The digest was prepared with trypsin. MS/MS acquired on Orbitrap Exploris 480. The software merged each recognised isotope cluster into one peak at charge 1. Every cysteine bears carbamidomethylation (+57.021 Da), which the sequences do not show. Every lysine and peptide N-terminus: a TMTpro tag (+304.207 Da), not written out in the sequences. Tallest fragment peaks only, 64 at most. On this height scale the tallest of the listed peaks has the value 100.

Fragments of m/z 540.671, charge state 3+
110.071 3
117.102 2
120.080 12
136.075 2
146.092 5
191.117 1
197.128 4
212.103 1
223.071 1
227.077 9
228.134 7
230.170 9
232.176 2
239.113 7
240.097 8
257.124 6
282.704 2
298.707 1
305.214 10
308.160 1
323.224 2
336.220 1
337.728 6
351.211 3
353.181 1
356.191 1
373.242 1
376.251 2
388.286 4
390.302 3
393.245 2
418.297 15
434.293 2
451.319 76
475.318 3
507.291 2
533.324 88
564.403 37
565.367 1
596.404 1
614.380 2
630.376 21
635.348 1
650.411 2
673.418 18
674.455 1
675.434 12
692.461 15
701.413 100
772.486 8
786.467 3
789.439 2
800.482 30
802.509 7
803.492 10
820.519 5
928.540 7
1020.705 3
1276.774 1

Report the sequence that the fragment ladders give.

Converting the precursor at m/z 540.671 (3+) to neutral mass gives 1618.991 Da.

y series, reading in from the C-terminus, initial value water plus a proton (19.018):
y1 451.319: +432.301 = K(+304.21)
y2 564.403: +113.084 = L/I
y3 692.461: +128.058 = Q
y4 820.519: +128.058 = Q
Last y ion to MH+: 799.48 = a stretch that the mass alone does not identify

b series (read from the N-terminus; start 1.007, a proton):
b1 418.297: +417.290 = L/I with the terminal +304.21
b2 533.324: +115.027 = D
b3 630.376: +97.052 = P
b4 701.413: +71.037 = A
b5 800.482: +99.069 = V
b6 928.540: +128.058 = Q
The last b ion falls 673.45 short of MH+ minus water, which corresponds to a stretch that the mass alone does not identify

Assigned peptide LDPAVQQLK, theoretical mass 1618.990 Da. Caveat: nothing in these steps tells L from I.

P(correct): 0.99
Peak identities: b4 (701.413), b2 (533.324), y1 (451.319), y2 (564.403), b5 (800.482), b3 (630.376), a4 (673.418), y3 (692.461), b1 (418.297), y3-NH3 (675.434), intact tag (305.214), y4-NH3 (803.492), a5 (772.486), y4-H2O (802.509), b6 (928.540), int VQ (228.134), int QQ (257.124), y4 (820.519), a1 (390.302), y2++ (282.704), y1-NH3 (434.293), int VQQ (356.191)